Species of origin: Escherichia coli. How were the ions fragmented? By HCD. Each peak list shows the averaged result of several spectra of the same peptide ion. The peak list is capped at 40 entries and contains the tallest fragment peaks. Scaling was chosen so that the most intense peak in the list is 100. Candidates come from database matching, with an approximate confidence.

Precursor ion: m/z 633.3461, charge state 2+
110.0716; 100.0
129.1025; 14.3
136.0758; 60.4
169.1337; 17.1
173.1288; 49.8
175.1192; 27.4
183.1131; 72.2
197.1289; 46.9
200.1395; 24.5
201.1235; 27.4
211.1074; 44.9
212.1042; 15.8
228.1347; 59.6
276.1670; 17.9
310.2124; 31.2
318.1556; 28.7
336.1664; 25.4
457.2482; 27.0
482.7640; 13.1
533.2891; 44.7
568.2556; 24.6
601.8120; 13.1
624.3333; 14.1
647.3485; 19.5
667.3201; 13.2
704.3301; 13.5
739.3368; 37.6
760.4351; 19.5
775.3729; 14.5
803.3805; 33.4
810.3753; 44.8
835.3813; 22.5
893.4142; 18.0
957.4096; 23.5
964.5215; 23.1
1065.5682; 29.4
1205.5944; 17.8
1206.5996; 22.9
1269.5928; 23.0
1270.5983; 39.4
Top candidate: SLTGFINKETR (near certain, 98%)
Chemical formula: C55H92N16O18 | Monoisotopic mass: 1264.6776 Da | Explained intensity: 25%
Annotation:
  173.1288 a2
  175.1192 y1
  183.1131 b2-H2O
  201.1235 b2
  276.1670 y2
  482.7640 y8++
  647.3485 y5
  760.4351 y6
  964.5215 y8
  1065.5682 y9